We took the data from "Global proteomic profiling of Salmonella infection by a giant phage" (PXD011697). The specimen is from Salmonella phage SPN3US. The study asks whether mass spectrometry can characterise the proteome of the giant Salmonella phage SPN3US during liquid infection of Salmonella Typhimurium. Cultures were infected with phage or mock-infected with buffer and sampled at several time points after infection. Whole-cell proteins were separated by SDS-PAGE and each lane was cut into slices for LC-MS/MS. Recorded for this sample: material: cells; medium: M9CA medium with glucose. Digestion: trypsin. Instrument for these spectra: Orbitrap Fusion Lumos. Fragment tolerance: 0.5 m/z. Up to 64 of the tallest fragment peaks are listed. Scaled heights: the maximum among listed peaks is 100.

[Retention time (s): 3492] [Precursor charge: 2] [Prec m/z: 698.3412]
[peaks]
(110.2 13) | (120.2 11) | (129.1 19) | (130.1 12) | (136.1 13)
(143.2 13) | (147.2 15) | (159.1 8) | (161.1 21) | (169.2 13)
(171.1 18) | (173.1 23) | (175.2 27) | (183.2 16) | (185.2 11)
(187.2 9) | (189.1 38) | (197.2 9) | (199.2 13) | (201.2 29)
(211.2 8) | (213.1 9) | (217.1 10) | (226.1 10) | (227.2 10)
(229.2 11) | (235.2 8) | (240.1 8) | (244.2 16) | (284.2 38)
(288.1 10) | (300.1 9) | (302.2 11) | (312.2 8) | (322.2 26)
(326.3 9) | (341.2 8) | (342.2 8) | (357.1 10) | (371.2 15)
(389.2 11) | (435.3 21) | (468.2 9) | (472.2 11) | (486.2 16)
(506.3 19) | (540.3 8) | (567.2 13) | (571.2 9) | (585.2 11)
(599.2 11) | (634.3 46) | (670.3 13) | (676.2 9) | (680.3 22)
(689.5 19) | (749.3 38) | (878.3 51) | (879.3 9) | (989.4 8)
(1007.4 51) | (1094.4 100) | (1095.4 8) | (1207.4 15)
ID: TSLSEEDQALFR (0.99)
Elemental formula: C59H94N16O23; Theoretical neutral mass: 1394.6678 Da; Matched intensity: 51%; Backbone bonds with an ion: 10 of 11; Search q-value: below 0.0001; Measured neutral mass: 1394.668 Da
Interpreted peaks:
175.2 → y1
322.2 → y2
435.3 → y3
506.3 → y4
634.3 → y5
749.3 → y6
878.3 → y7
1007.4 → y8
1094.4 → y9
1207.4 → y10
189.1 → b2
302.2 → b3
389.2 → b4
989.4 → y8-H2O
284.2 → b3-H2O
371.2 → b4-H2O
689.5 → precursor-H2O++
120.2 → imm F
879.3 → y7 isotope
1095.4 → y9 isotope